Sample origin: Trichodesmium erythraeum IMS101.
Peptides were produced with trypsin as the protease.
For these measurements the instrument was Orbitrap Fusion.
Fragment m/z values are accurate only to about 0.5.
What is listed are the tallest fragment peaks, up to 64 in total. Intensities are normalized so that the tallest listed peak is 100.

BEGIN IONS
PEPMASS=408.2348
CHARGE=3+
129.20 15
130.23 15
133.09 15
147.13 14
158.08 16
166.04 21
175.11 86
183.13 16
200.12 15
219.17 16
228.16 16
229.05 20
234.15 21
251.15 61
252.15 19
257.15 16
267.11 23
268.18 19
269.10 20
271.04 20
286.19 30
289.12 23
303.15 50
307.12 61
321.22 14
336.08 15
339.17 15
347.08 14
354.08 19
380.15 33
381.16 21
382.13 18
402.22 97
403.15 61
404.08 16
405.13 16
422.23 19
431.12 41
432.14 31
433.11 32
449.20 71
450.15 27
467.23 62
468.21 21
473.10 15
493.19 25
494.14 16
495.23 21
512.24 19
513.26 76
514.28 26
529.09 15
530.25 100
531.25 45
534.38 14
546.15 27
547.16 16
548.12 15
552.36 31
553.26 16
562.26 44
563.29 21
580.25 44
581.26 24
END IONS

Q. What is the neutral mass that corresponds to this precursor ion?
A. Take the m/z, subtract 1.00728, multiply what remains by 3, and you get 1221.683 Da.

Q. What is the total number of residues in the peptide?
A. Number of residues: 10.

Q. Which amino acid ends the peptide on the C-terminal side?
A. Residue: arginine (R).

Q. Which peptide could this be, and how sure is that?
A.
* IHESLLQVQR, 99%

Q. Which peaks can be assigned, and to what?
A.
175.11 y1
303.15 y2
402.22 y3
530.25 y4
422.23 y7++
251.15 b2
380.15 b3
467.23 b4
580.25 b5
158.08 y1-NH3
512.24 y4-H2O
449.20 b4-H2O
450.15 b4-H2O M+1
468.21 b4 M+1
531.25 y4 M+1